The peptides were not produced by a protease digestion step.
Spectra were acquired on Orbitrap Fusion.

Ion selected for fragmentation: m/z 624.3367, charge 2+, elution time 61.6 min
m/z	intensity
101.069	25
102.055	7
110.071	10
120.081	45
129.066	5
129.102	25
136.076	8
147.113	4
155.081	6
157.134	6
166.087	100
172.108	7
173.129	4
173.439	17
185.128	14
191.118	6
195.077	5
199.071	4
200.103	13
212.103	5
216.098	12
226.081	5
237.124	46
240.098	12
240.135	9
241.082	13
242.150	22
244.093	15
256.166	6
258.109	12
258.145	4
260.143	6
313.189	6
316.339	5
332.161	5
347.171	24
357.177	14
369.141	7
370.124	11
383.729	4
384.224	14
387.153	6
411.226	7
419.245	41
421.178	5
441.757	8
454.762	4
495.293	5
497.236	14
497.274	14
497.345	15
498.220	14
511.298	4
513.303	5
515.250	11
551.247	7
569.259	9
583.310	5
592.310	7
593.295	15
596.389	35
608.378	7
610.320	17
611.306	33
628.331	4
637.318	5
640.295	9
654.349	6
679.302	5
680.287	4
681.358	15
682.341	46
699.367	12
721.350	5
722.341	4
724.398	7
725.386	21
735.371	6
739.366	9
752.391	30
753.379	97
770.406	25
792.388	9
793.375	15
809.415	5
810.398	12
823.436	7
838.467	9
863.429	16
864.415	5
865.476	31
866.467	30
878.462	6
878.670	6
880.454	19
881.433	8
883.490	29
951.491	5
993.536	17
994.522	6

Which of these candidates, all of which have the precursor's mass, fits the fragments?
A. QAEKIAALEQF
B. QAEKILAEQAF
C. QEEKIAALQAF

C; QEEKIAALQAF.

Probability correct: 99%
Identified fragments:
ion	m/z
Imm-E	102.055
Imm-F	120.081
IA-28 internal	157.134
y1	166.087
QA-28 internal	172.108
IA internal	185.128
QA internal	200.103
y2	237.124
b2-18	240.098
EK-18 internal	240.135
b2-17	241.082
LQ internal	242.150
IAA internal	256.166
b2	258.109
EK internal	258.145
ALQ internal	313.189
y3-18	347.171
b3-18	369.141
b3-17	370.124
AALQ internal	384.224
b3	387.153
b4-18	497.236
b9-18(2+)	497.274
b4-17	498.220
b4	515.250
b5-18	610.320
b5-17	611.306
b5	628.331
b6-18	681.358
b6-17	682.341
b6	699.367
b7-18	752.391
b7-17	753.379
b7	770.406
b8-18	865.476
b8-17	866.467
b8	883.490
b9-18	993.536
b9-17	994.522